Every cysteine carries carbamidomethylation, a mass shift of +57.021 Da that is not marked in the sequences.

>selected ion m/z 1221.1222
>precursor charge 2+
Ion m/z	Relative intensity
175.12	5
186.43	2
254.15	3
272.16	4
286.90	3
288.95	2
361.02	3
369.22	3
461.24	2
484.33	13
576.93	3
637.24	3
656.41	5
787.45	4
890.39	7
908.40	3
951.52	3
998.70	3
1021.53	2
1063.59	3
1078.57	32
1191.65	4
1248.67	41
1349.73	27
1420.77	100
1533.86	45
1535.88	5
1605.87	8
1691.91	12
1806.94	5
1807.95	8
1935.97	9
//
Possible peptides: {"LGTAYEDSAIATGLGAYMATPLVR": 0.99}
Modified residues: none | Elemental formula: C108H173N27O35S | Precursor error: -0.4 ppm | Explained intensity: 87% | Bonds covered: 15 of 23 | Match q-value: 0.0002 | From protein: Proteasome subunit beta (LOC113504182, A0A7E5WPS5) | Location: 174-197
Annotation:
* 175.12 = y1
* 484.33 = y4
* 656.41 = y6
* 787.45 = y7
* 1021.53 = y9
* 1078.57 = y10
* 1191.65 = y11
* 1248.67 = y12
* 1349.73 = y13
* 1420.77 = y14
* 1533.86 = y15
* 1691.91 = y17
* 1806.94 = y18
* 1935.97 = y19
* 272.16 = b3
* 908.40 = b9
* 254.15 = b3-H2O
* 890.39 = b9-H2O

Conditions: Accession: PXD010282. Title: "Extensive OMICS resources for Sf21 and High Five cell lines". The study's record names Spodoptera frugiperda and Trichoplusia ni. The sample: strain: High Five; material: cells; extract: tryptic peptides, high pH reversed-phase prefractionated; method: MaxQuant Andromeda peak list, HCD FTMS. Digestion of the proteins employed trypsin. Fragment m/z values are singly charged equivalents where a charge could be assigned, and as recorded otherwise.